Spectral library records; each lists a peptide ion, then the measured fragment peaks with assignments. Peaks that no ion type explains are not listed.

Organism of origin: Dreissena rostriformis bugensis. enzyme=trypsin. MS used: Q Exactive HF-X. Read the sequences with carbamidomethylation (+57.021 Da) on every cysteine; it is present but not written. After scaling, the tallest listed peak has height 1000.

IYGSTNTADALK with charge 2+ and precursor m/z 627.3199
<pre>
129.10 758 y1-H2O
130.09 116 y1-NH3
136.08 1000 imm(Y)
147.11 282 y1
221.09 83 internal YG
249.16 850 a2
277.15 176 b2
331.23 96 y3
446.26 79 y4
517.30 87 y5
618.34 101 y6
618.81 63 p-NH3++
732.38 96 y7
833.43 126 y8
920.46 82 y9
959.47 81 y10-H2O
977.49 647 y10
1140.55 183 y11
</pre>
Probability: 0.99

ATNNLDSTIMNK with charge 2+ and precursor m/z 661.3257
<pre>
129.10 1000 y1-H2O
130.09 223 y1-NH3
145.10 230 a2
147.11 493 y1
173.09 233 b2
244.13 157 y2-NH3
261.16 487 y2
392.20 448 y3
505.28 183 y4
693.36 362 y6
808.39 654 y7
921.47 237 y8
1035.50 158 y9
</pre>
Probability: 0.99

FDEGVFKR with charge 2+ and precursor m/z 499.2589
<pre>
102.06 71 imm(E)
120.08 1000 imm(F)
175.12 265 y1
235.11 207 a2
245.08 38 internal DE
263.10 252 b2
276.17 49 internal FK
302.10 45 internal DEG
303.21 36 y2
303.69 58 y5++
359.21 139 y6-H2O++
425.72 54 y7++
450.28 196 y3
549.35 62 y4
606.37 326 y5
717.40 59 y6-H2O
735.41 344 y6
850.44 313 y7
</pre>
Probability: 0.99